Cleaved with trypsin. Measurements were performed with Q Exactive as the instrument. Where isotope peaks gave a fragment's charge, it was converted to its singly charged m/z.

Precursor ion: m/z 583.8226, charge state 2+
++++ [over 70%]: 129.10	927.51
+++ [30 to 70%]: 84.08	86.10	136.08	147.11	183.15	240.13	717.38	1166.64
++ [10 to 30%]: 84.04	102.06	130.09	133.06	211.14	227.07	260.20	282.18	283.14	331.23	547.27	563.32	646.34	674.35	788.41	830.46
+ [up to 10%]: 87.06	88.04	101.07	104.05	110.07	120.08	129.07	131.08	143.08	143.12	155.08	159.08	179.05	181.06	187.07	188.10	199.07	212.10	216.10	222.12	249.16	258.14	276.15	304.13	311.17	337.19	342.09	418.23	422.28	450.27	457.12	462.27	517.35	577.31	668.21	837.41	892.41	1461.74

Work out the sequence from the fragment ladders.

Taking the precursor at m/z 583.8226 with its charge of 2+, we get a neutral mass of 1165.631 Da.

The y ions, taken from the C-terminus, build up from water plus a proton (19.018):
y1 147.11: +128.09 = K
y2 276.15: +129.04 = E
y4 418.23: +142.08 = maybe A + A
y5 547.27: +129.04 = E
y6 646.34: +99.07 = V
y7 717.38: +71.04 = A
y8 830.46: +113.08 = L/I
y9 927.51: +97.05 = P
Spacing between the final y ion and MH+: 239.13 = a stretch of undetermined residues

Beginning at a proton (1.007), read the b ions from the N-terminus:
b? 240.13: +239.12 = a stretch of undetermined residues
b? 337.19: +97.06 = P
b? 450.27: +113.08 = L/I

These singly charged ions give only part of the sequence: [239.12 Da]PLAVE[142.08 Da]EK. L = Leu or Ile.

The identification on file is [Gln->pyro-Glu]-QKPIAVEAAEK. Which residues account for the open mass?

Gap 239.12 -> [Gln->pyro-Glu]-QK (239.127)
Gap 142.08 -> AA (142.074)
Calculated mass 1165.634 Da; observed 1165.631 Da.

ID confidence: 99%
Interpreted peaks: 84.04 [a1] | 84.08 [immonium K-NH3] | 86.10 [immonium L/I] | 101.07 [immonium Q] | 102.06 [immonium E] | 129.10 [y1-H2O] | 130.09 [y1-NH3] | 143.08 [internal AA] | 147.11 [y1] | 183.15 [internal PI-CO] | 211.14 [internal PI] | 222.12 [b2-H2O] | 240.13 [b2] | 258.14 [y2-H2O] | 276.15 [y2] | 282.18 [internal PIA] | 337.19 [b3] | 418.23 [y4] | 422.28 [a4] | 450.27 [b4] | 547.27 [y5] | 646.34 [y6] | 717.38 [y7] | 830.46 [y8] | 927.51 [y9] | 1166.64 [p]